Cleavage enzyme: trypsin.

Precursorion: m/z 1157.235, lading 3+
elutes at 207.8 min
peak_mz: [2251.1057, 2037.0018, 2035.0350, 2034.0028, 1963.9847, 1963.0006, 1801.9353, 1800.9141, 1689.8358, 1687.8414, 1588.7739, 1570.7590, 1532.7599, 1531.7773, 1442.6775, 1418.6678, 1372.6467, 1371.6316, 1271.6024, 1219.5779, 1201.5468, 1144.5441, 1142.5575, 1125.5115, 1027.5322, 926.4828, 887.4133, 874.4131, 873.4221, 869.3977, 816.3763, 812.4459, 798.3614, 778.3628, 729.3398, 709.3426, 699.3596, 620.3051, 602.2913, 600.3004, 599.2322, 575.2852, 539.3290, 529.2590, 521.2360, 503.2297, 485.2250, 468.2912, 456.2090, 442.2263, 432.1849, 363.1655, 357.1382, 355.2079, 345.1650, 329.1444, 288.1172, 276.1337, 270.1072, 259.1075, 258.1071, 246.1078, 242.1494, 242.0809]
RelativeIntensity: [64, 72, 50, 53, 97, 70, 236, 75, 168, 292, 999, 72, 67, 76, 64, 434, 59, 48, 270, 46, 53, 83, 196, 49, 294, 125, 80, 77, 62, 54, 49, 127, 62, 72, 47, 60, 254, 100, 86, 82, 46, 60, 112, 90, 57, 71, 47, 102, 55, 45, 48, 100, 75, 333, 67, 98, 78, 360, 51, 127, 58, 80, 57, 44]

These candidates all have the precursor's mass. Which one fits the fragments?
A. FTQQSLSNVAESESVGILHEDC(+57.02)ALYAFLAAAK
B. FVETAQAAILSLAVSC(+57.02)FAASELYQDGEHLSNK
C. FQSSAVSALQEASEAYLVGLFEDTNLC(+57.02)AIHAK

Answer C: FQSSAVSALQEASEAYLVGLFEDTNLC(+57.02)AIHAK. b and y ions that find a matching peak: 1 for A, 0 for B and 21 for C.

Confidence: 99%
Peak assignments:
1588.7739 y14
1418.6678 y12
276.1337 b2
355.2079 y3
1027.5322 y9
1687.8414 y15
1271.6024 y11
699.3596 y6
1142.5575 y10
812.4459 y7
259.1075 b2-NH3
926.4828 y8
539.3290 y5
468.2912 y4
363.1655 b3
620.3051 b6
329.1444 QEA internal
1963.9847 y17
602.2913 b6-H2O
246.1078 SSA internal
288.1172 EAS internal
1800.9141 y16
778.3628 b8
1570.7590 y14-H2O
2251.1057 y20
258.1071 QE internal
521.2360 b5
242.1494 LQ internal
2034.0028 b20-H2O
270.1072 EAS-H2O internal
2035.0350 y18
432.1849 b4-H2O
442.2263 ALQE internal